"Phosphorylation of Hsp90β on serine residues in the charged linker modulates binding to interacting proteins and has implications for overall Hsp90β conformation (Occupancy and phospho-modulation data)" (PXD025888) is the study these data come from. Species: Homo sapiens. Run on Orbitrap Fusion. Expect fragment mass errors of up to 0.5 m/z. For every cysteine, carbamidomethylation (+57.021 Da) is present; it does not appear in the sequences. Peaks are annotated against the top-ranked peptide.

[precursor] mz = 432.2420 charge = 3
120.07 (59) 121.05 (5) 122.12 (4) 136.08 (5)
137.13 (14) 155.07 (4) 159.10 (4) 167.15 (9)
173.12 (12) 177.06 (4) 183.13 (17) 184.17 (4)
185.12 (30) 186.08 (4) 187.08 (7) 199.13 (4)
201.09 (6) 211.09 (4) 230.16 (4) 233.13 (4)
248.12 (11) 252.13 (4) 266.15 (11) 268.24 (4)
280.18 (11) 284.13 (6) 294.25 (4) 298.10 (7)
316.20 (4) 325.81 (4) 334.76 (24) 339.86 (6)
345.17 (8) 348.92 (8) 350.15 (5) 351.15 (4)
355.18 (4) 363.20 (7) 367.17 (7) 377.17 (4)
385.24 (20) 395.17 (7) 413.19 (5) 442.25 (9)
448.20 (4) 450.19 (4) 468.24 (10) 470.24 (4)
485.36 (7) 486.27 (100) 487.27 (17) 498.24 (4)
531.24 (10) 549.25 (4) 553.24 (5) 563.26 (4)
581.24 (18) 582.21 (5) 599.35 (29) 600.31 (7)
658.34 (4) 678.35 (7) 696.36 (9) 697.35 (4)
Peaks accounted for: immonium F = 120.07 | y1-H2O = 167.15 | y1 = 185.12 | b2-H2O = 248.12 | b2 = 266.15 | y2-H2O = 280.18 | y2 = 298.10 | b3-H2O = 377.17 | y3 = 385.24 | b3 = 395.17 | y8-NH3(2+) or y8-H2O(2+) = 442.25 | y4-H2O = 468.24 | y4 = 486.27 | y4 iso1 = 487.27 | b5-H2O = 581.24 | y5 or b5 = 599.35 | b6 or y6 = 696.36
First choice: EK(+8)EGFPITSLR(+10)
Certainty: 99%
Modified residues: a heavy SILAC label on K2 and a heavy SILAC label on R11 | Chemical formula: C45[13C]12H93N9[15N]6O18 | Mass error: -0.5 ppm | Matched intensity: 56% | Observed mass: 1293.704 Da